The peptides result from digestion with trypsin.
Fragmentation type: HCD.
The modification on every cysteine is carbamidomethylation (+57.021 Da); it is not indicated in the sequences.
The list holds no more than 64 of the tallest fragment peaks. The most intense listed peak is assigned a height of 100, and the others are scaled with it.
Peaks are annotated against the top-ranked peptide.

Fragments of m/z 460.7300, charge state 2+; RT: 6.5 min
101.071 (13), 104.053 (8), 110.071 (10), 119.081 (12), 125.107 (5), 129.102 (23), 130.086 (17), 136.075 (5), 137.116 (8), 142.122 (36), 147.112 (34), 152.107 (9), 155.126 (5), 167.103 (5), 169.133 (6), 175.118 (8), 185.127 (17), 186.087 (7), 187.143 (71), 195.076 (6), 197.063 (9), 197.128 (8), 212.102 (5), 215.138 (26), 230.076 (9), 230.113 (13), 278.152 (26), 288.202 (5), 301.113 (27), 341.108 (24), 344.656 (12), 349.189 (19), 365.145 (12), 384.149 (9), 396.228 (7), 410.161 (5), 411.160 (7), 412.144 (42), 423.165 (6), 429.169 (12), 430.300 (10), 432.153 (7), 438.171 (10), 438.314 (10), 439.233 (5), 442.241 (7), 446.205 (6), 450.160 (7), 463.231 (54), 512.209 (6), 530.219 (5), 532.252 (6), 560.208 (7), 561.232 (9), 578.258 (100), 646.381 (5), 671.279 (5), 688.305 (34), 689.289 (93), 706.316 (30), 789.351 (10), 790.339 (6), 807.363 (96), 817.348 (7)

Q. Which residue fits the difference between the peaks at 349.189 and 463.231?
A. Measured gap 114.042 versus residue mass 114.043: a match to asparagine (N).

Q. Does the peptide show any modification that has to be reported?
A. Yes. To be listed: deamidation on N4.

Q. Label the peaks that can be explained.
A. 101.071 = imm Q; 104.053 = imm M; 129.102 = y1-H2O; 130.086 = y1-NH3; 147.112 = y1; 186.087 = NA internal; 187.143 = a2; 197.128 = b2-H2O; 212.102 = TQ-H2O internal; 215.138 = b2; 230.076 = N[Deamidated]N internal; 230.113 = TQ internal; 278.152 = y2; 301.113 = N[Deamidated]NA internal; 349.189 = y3; 429.169 = QN[Deamidated]NA internal; 432.153 = N[Deamidated]NAM internal; 446.205 = y4-NH3; 463.231 = y4; 561.232 = y5-NH3; 578.258 = y5; 689.289 = y6-NH3; 706.316 = y6; 789.351 = y7-H2O; 790.339 = y7-NH3; 807.363 = y7

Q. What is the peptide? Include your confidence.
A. ITQN[Deamidated]NAMK
Probability correct: 85%

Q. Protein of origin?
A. U1 small nuclear ribonucleoprotein A (SNRPA, P09012), residues 269 to 276.

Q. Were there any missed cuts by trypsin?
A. Missed sites: 0.

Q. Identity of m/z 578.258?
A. Identity of m/z 578.258: y5 - the last 5 residues (NNAMK), charge 1+.